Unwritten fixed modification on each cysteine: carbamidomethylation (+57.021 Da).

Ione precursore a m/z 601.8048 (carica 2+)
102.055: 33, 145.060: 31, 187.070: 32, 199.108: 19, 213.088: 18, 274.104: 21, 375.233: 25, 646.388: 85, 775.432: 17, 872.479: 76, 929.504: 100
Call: SGEGPEGTLTVR
Estimated confidence: 0.99
PTMs: none | Formula: C49H83N15O20 | Precursor error: +1.0 ppm | Intensity explained: 92% | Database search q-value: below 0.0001 | Measured neutral mass: 1201.595 Da | Order taken from the database: S1-G2, G7-L9, T10-R12
Fragment assignments: 929.50 y9 | 646.39 y6 | 872.48 y8 | 102.06 imm. E | 187.07 int. GE | 145.06 b2 | 375.23 y3 | 274.10 b3 | 775.43 y7

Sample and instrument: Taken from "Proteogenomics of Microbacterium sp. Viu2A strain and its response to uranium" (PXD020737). Taxon: Microbacterium sp. Experimental condition: strain: Viu2A. The peptides come from proteins digested with trypsin. Spectrometer: Q Exactive HF.